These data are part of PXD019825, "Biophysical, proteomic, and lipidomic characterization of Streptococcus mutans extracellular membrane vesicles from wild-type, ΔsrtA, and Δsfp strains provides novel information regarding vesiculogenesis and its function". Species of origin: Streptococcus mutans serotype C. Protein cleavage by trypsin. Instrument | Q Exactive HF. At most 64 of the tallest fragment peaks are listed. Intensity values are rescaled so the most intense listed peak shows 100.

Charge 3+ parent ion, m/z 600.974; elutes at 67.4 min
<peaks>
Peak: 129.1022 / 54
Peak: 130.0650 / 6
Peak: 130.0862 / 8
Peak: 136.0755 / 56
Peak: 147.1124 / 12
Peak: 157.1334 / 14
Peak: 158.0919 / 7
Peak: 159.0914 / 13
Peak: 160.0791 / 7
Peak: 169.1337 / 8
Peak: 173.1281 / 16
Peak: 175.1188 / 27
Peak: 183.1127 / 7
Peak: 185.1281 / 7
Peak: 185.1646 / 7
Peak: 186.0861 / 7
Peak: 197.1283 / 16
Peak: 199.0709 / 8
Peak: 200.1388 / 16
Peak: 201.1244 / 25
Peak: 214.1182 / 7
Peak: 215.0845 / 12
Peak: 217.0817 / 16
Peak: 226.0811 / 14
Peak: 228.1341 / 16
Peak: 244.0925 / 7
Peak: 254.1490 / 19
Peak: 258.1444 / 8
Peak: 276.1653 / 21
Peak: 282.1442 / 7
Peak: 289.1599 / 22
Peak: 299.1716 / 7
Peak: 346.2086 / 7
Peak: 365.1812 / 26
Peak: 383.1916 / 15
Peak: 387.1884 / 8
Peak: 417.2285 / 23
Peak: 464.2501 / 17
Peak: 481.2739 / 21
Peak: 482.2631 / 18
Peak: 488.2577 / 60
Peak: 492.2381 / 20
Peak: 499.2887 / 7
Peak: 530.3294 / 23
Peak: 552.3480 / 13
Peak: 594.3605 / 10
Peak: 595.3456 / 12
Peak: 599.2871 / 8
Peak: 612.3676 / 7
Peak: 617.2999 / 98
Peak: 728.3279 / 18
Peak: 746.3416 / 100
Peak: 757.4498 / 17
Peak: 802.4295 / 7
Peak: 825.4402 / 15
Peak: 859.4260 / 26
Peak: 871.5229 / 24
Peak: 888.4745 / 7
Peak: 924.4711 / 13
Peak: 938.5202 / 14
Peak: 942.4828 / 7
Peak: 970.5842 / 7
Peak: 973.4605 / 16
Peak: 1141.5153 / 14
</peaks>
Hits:
1. QGITVLSENLEEAQNR, probability 0.99
Modifications: none
Formula: C74H125N23O29
Theoretical neutral mass: 1799.9014 Da
Backbone bonds with an ion: 12 of 15
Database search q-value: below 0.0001
Protein: Lysozyme family protein (IGS65_002845, A0AAX1K456)
Species: Streptococcus mutans
Order not fixed by the main ion series: Q1-G2, T4-V5, S7-E8
Ions assigned: 158.0919 [a2] | 173.1281 [int TV-CO] | 175.1188 [y1] | 183.1127 [int TV-H2O] | 186.0861 [b2] | 199.0709 [int SE-H2O] | 200.1388 [int NL-CO] | 201.1244 [int TV] | 217.0817 [int SE] | 226.0811 [int EN-H2O] | 228.1341 [int NL] | 244.0925 [int EN] | 282.1442 [b3-NH3] | 289.1599 [y2] | 299.1716 [b3] | 383.1916 [b4-NH3] | 417.2285 [y3] | 481.2739 [b5-H2O] | 482.2631 [b5-NH3] | 488.2577 [y4] | 499.2887 [b5] | 594.3605 [b6-H2O] | 595.3456 [b6-NH3] | 599.2871 [y5-H2O] | 612.3676 [b6] | 617.2999 [y5] | 728.3279 [y6-H2O] | 746.3416 [y6] | 859.4260 [y7] | 924.4711 [b9-H2O] | 942.4828 [b9] | 973.4605 [y8]